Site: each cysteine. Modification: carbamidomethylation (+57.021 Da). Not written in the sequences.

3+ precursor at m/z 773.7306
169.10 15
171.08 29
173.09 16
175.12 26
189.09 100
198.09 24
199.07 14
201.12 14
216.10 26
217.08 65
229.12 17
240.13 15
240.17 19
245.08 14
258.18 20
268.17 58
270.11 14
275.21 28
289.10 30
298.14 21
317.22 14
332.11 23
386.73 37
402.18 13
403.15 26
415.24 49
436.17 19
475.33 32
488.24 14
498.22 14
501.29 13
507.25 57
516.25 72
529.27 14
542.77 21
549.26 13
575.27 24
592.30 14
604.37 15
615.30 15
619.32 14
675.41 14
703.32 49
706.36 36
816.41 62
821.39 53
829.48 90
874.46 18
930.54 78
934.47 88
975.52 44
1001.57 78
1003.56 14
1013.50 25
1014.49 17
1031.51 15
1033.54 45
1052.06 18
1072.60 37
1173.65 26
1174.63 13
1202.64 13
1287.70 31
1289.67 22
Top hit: SEPGLFCQINTAATGPAETVKK
Probability correct: 99%
Other possibilities: nothing close
Molecular formula: C100H163N27O34S | Theoretical neutral mass: 2318.1576 Da | Explained intensity: 48% | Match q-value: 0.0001 | Protein match: Putative superoxide reductase (KsCSTR_48350, Q1PVQ5) | Species: Kuenenia stuttgartiensis | Precursor neutral mass: 2318.170 Da
Annotated peaks:
a2: 189.09
y8: 829.48
y10: 1001.57
y9: 930.54
b2: 217.08
internal PGL: 268.17
y8²⁺: 415.24
internal PGLFCQ: 703.32
y7²⁺: 386.73
y11: 1072.60
y4: 475.33
y13: 1287.70
y2: 275.21
y12: 1173.65
internal PGLFC: 575.27
internal PAE: 298.14
y2-NH3: 258.18
internal FCQ: 436.17
y20²⁺: 1052.06
b9-H2O: 1014.49
y5: 604.37
b2-H2O: 199.07
y6: 675.41
y10²⁺: 501.29
internal CQI: 402.18

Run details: The study covers Candidatus Kuenenia stuttgartensis and Candidatus Brocadia sapporoensis. The sample: material: enrichment culture biomass. The peptides result from digestion with trypsin. Mass spectrometer Q Exactive, fragmentation HCD.